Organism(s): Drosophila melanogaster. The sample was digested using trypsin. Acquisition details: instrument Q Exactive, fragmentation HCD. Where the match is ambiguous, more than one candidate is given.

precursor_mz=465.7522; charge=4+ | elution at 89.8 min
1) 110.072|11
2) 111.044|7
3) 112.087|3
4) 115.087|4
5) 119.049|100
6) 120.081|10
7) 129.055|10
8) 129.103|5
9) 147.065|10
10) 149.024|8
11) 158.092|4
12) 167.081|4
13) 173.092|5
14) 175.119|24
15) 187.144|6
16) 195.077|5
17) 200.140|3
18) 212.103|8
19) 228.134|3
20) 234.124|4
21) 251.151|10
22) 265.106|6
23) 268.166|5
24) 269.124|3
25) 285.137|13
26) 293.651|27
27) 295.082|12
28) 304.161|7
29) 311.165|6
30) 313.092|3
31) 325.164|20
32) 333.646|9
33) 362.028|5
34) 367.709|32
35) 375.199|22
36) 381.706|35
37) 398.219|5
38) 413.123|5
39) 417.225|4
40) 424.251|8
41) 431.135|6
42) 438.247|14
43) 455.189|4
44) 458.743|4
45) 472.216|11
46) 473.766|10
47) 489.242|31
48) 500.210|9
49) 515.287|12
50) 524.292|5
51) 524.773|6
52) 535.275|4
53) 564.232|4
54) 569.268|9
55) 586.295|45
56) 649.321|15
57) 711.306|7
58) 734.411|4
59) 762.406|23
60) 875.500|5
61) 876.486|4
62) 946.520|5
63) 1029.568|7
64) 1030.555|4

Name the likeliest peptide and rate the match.
LHFHNIIATLNPNAER (99%)

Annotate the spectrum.
- Imm-H, 110.072
- Imm-R-17, 112.087
- Imm-F, 120.081
- y(1)-17, 158.092
- int. AT, 173.092
- y(1), 175.119
- int. NI-28, 200.140
- int. NP, 212.103
- int. NI, 228.134
- b(2), 251.151
- y(5)-17^2, 285.137
- y(5)^2, 293.651
- y(2), 304.161
- b(5)^2, 325.164
- y(3), 375.199
- b(6)^2, 381.706
- b(3), 398.219
- b(7)^2, 438.247
- y(4)-17, 472.216
- b(8)^2, 473.766
- y(4), 489.242
- b(9)-18^2, 515.287
- b(9)^2, 524.292
- b(4), 535.275
- y(5)-17, 569.268
- y(5), 586.295
- b(5), 649.321
- a(6), 734.411
- b(6), 762.406
- b(8), 946.520
- b(9)-18, 1029.568
- b(9)-17, 1030.555

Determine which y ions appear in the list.
y1, y2, y3, y4 and y5.

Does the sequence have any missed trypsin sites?
Zero missed sites.

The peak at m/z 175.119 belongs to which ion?
Ion: y(1). m/z: 175.119. Corresponds to the last residue (R), charge 1+.